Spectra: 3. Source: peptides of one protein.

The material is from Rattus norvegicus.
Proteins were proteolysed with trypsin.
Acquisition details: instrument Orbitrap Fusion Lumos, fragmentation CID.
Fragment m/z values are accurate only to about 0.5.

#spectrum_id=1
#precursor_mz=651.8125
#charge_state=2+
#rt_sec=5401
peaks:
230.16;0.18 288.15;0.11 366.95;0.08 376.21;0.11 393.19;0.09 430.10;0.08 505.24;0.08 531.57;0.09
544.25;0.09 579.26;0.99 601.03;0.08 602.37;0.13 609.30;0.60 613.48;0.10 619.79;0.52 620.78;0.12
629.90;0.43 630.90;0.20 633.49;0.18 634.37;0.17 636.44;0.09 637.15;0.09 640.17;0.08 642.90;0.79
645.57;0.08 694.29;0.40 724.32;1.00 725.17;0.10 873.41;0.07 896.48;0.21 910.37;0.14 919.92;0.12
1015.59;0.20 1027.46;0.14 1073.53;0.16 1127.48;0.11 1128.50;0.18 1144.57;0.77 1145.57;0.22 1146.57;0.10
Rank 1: (tmt)-YTDDTAMTR [0.99]
Assigned peaks: 579.26 is y5; 694.29 is y6; 910.37 is y8; 393.19 is b1; 609.30 is b3; 724.32 is b4; 896.48 is b6; 1027.46 is b7; 1128.50 is b8; 642.90 is precursor-H2O++; 725.17 is b4 M+1

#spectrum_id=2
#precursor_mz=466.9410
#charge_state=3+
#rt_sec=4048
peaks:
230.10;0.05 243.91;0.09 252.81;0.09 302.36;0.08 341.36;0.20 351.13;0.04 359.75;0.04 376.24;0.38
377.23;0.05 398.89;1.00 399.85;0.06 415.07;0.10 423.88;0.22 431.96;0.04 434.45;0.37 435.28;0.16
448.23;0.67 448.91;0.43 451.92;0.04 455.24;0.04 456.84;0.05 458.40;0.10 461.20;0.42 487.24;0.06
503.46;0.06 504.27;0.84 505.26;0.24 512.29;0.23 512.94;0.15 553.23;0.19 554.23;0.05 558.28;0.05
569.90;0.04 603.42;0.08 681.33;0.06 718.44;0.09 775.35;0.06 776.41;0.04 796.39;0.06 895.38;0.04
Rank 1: (tmt)-HSVQDVQK(tmt) [0.99]
Assigned peaks: 376.24 is y1; 504.27 is y2; 252.81 is y2++; 603.42 is y3; 302.36 is y3++; 718.44 is y4; 359.75 is y4++; 423.88 is y5++; 553.23 is b3; 681.33 is b4; 341.36 is b4++; 796.39 is b5; 398.89 is b5++; 895.38 is b6; 448.23 is b6++; 512.29 is b7++; 487.24 is y2-NH3; 461.20 is precursor-H2O+++; 377.23 is y1 M+1; 505.26 is y2 M+1; 554.23 is b3 M+1

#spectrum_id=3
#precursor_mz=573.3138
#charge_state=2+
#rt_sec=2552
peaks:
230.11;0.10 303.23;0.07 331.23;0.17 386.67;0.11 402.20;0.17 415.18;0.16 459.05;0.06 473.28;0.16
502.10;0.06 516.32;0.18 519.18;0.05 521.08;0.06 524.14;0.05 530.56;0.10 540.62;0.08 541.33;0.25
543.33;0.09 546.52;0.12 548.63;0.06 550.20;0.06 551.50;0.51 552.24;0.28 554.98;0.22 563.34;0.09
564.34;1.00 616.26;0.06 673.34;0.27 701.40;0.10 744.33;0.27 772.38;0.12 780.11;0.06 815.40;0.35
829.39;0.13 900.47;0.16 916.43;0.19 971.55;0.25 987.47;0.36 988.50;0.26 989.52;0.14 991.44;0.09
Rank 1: (tmt)-TAAGGGGAGAAR [0.99]
Assigned peaks: 616.26 is y8; 673.34 is y9; 744.33 is y10; 815.40 is y11; 331.23 is b1; 402.20 is b2; 473.28 is b3; 701.40 is b7; 772.38 is b8; 829.39 is b9; 900.47 is b10; 971.55 is b11; 303.23 is a1; 564.34 is precursor-H2O++

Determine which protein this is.
ADP-ribosylhydrolase ARH3 (Adprs, F7FP45).

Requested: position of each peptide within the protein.
TAAGGGGAGAAR (13-24), YTDDTAMTR (81-89), HSVQDVQK (171-178).

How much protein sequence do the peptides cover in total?
29/370 residues (8%).